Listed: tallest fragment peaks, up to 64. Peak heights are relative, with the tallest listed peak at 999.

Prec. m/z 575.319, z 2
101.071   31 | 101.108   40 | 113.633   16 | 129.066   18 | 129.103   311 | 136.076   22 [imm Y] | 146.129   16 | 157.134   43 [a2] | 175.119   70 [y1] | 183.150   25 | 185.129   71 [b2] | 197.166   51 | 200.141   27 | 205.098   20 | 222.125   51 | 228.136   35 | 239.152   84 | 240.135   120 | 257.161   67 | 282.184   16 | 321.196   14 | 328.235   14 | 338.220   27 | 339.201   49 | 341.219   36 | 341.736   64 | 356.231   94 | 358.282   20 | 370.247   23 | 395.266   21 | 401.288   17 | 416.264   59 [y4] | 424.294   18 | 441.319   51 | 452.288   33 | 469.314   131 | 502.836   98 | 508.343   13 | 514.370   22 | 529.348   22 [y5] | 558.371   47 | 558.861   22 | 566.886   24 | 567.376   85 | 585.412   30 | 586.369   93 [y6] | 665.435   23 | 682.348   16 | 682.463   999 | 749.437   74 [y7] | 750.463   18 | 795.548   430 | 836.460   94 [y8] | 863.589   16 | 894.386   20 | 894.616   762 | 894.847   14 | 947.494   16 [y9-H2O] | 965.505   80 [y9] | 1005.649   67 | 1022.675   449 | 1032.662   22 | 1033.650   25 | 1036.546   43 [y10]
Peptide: LAESYGIGALR, probability 90%
Mods: none
Formula: C51H84N14O16
Theoretical neutral mass: 1148.6190 Da
Source protein: Acetolactate synthase (ilvB, Q6LZH8)
Location: 506-516
Species: Methanococcus maripaludis
Neutral mass: 1148.623 Da
Order taken from the database: G8-L10
Probable second peptide in the scan: KQVLPAIIIR/2 at m/z 575.89, with b2 = 257.161, b3 = 356.231, y3 = 401.288, b4 = 469.314, y4 = 514.370, y5 = 585.412, y6 = 682.463, y7 = 795.548, y8 = 894.616, y9 = 1022.675

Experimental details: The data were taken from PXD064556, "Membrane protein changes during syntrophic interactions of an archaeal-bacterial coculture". The study's record names Nitratidesulfovibrio vulgaris str. Hildenborough and Methanococcus maripaludis S2. Sample conditions: treatment: monoculture; material: whole cells; medium: CCMA medium, anaerobic, 37 °C; time: stationary phase. Digestion protease: trypsin. For these measurements the instrument was Orbitrap Exploris 480 and fragmentation was done by HCD.